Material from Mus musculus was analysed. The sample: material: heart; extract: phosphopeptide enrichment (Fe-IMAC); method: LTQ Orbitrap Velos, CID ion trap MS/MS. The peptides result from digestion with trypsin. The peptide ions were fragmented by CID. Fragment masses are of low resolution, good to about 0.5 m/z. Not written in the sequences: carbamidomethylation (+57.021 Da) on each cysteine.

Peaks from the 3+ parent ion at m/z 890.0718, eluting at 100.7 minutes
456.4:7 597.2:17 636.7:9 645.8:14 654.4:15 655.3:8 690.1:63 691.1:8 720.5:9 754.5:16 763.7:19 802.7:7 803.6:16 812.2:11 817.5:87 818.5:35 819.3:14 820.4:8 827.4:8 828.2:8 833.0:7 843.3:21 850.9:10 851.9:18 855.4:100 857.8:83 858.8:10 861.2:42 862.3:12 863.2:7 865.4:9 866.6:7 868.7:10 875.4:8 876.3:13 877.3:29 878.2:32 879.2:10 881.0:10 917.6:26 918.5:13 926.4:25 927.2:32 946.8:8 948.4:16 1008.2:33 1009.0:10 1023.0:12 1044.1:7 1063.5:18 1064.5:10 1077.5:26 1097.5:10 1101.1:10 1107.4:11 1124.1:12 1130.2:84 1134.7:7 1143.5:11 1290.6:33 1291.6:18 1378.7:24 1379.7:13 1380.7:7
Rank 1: VRAEPTPS[Phospho]PQFPFADMPPPDTYK
Conf.: 0.70
Close rivals: VRAEPT[Phospho]PSPQFPFADMPPPDTYK, probability 0.15
Species: Mus musculus
Annotation for the first candidate: 817.5 = y7, 857.8 = prec-H3PO4 3+, 690.1 = y12 2+, 861.2 = b15 2+, 818.5 = y7 iso1, 1008.2 = y17 2+, 1290.6 = b11, 917.6 = b16-H2O 2+ or b9-H3PO4, 926.4 = b16 2+ or b17-H3PO4 2+, 1378.7 = y12, 763.7 = y13 2+, 1063.5 = y9, 1291.6 = b11 iso1, 851.9 = b15-H2O 2+, 597.2 = b11-H3PO4 2+, 754.5 = b14-H3PO4 2+ or y13-H2O 2+, 948.4 = y8, 803.6 = b14 2+, 654.4 = b6, 645.8 = b11 2+ or b12-H3PO4 2+, 876.3 = y15 2+, 1379.7 = y12 iso1, 1023.0 = b19-H3PO4 2+, 1107.4 = y19 2+, 1143.5 = b10, 812.2 = b15-H3PO4 2+, 1064.5 = y9 iso1, 720.5 = y6, 655.3 = b6 iso1, 827.4 = y14 2+, 456.4 = b4, 1134.7 = y10